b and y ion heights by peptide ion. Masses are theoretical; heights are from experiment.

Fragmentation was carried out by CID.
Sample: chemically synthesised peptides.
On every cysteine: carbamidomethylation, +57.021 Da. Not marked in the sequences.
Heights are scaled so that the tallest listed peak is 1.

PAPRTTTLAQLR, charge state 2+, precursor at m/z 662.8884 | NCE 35
288.203 / 0.07 <y2>; 363.201 / 0.02 <b7(2+)>; 416.262 / 0.06 <y3>; 419.743 / 0.06 <b8(2+)>; 422.251 / 0.12 <b4>; 452.267 / 0.02 <y8(2+)>
455.261 / 0.07 <b9(2+)>; 487.299 / 0.22 <y4>; 519.291 / 0.16 <b10(2+)>; 523.299 / 0.05 <b5>; 530.317 / 0.02 <y9(2+)>; 575.833 / 0.05 <b11(2+)>
578.844 / 1.00 <y10(2+)>; 600.383 / 0.20 <y5>; 614.362 / 0.12 <y11(2+)>; 624.346 / 0.06 <b6>; 701.430 / 0.23 <y6>; 725.394 / 0.09 <b7>
802.478 / 0.38 <y7>; 838.478 / 0.26 <b8>; 903.526 / 0.94 <y8>; 909.515 / 0.40 <b9>; 1037.574 / 0.43 <b10>; 1059.627 / 0.01 <y9>
1150.658 / 0.42 <b11>

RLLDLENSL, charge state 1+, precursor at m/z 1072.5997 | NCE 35
383.277 / 0.06 <b3>; 498.303 / 1.00 <b4>; 611.388 / 0.09 <b5>; 740.430 / 0.34 <b6>; 803.415 / 0.01 <y7>; 854.473 / 0.11 <b7>
916.499 / 0.02 <y8>; 941.505 / 0.12 <b8>

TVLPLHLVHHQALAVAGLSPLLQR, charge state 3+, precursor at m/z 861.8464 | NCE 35
303.178 / 0.02 <y2>; 313.703 / 0.02 <y5(2+)>; 314.207 / 0.02 <b3>; 331.205 / 0.01 <b6(2+)>; 357.219 / 0.02 <y6(2+)>; 411.260 / 0.02 <b4>
413.761 / 0.03 <y7(2+)>; 416.262 / 0.02 <y3>; 505.811 / 0.02 <b9(2+)>; 524.344 / 0.03 <b5>; 527.324 / 0.01 <y10(2+)>; 529.346 / 0.02 <y4>
574.340 / 0.04 <b10(2+)>; 619.385 / 0.02 <y12(2+)>; 626.398 / 0.41 <y5>; 638.370 / 0.07 <b11(2+)>; 661.403 / 0.04 <b6>; 673.888 / 0.23 <b12(2+)>
713.430 / 0.50 <y6>; 718.933 / 0.03 <y14(2+)>; 730.430 / 0.43 <b13(2+)>; 765.949 / 0.83 <b14(2+)>; 774.487 / 0.05 <b7>; 787.462 / 0.14 <y15(2+)>
815.483 / 1.00 <b15(2+)>; 826.515 / 0.29 <y7>; 851.002 / 0.88 <b16(2+)>; 873.556 / 0.05 <b8>; 879.512 / 0.40 <b17(2+)>; 883.536 / 0.81 <y8>
905.526 / 0.02 <y17(2+)>; 936.054 / 0.55 <b18(2+)>; 954.573 / 0.56 <y9>; 962.068 / 0.04 <y18(2+)>; 979.570 / 0.46 <b19(2+)>; 1010.615 / 0.07 <b9>
1028.097 / 0.03 <b20(2+)>; 1030.597 / 0.08 <y19(2+)>; 1053.641 / 0.29 <y10>; 1084.639 / 0.06 <b21(2+)>; 1087.139 / 0.04 <y20(2+)>; 1124.679 / 0.22 <y11>
1135.666 / 0.42 <y21(2+)>; 1141.181 / 0.06 <b22(2+)>; 1147.673 / 0.07 <b10>; 1192.208 / 0.09 <y22(2+)>; 1205.210 / 0.08 <b23(2+)>; 1237.763 / 0.07 <y12>
1275.732 / 0.02 <b11>; 1308.800 / 0.07 <y13>; 1346.769 / 0.01 <b12>; 1436.858 / 0.02 <y14>

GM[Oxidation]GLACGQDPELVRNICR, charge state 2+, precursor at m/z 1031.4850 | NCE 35
578.816 / 0.14 <y9(2+)>; 906.344 / 0.31 <b9>; 929.457 / 0.02 <y16(2+)>; 930.530 / 0.02 <y7>; 1156.625 / 1.00 <y9>

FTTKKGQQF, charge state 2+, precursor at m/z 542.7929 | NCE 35
166.086 / 0.03 <y1>; 249.123 / 0.16 <b2>; 294.145 / 0.08 <y2>; 332.195 / 0.11 <b6(2+)>; 396.224 / 0.16 <b7(2+)>; 418.735 / 0.57 <y7(2+)>
422.203 / 0.46 <y3>; 460.253 / 0.54 <b8(2+)>; 469.259 / 1.00 <y8(2+)>; 478.266 / 0.11 <b4>; 479.225 / 0.03 <y4>; 606.361 / 0.08 <b5>
607.320 / 0.24 <y5>; 663.382 / 0.05 <b6>; 735.415 / 0.22 <y6>; 791.441 / 0.19 <b7>; 836.462 / 0.54 <y7>; 919.500 / 0.08 <b8>